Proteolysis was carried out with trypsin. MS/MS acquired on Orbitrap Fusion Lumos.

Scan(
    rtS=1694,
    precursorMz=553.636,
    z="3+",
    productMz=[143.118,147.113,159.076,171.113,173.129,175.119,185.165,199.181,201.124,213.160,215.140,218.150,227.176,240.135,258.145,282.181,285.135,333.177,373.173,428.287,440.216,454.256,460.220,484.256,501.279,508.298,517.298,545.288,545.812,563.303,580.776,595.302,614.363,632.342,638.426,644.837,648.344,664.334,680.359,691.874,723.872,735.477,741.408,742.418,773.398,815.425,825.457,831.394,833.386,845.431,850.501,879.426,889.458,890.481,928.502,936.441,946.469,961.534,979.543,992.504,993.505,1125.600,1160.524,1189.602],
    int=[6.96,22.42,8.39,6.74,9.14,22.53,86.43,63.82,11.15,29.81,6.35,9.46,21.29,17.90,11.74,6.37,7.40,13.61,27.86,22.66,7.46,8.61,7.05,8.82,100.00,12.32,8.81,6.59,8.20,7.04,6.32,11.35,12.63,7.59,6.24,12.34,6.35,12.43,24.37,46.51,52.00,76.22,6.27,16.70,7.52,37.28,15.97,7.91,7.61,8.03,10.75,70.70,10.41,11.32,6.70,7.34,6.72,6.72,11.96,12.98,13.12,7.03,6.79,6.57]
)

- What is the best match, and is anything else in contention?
  LVSAVGDKM[+15.9949]QIPTQR (confidence 0.99)

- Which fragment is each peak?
  175.119 → y1
185.165 → a2
213.160 → b2
240.135 → VSA-H2O internal
258.145 → VSA internal
282.181 → b3-H2O
484.256 → y4-NH3
501.279 → y4
563.303 → y10-CH4SO^2+
595.302 → y10^2+
614.363 → y5
644.837 → y11^2+
680.359 → y12^2+
691.874 → y13-CH4SO^2+
723.872 → y13^2+
742.418 → y6
825.457 → y7-CH4SO
889.458 → y7
1125.600 → y10-CH4SO
1189.602 → y10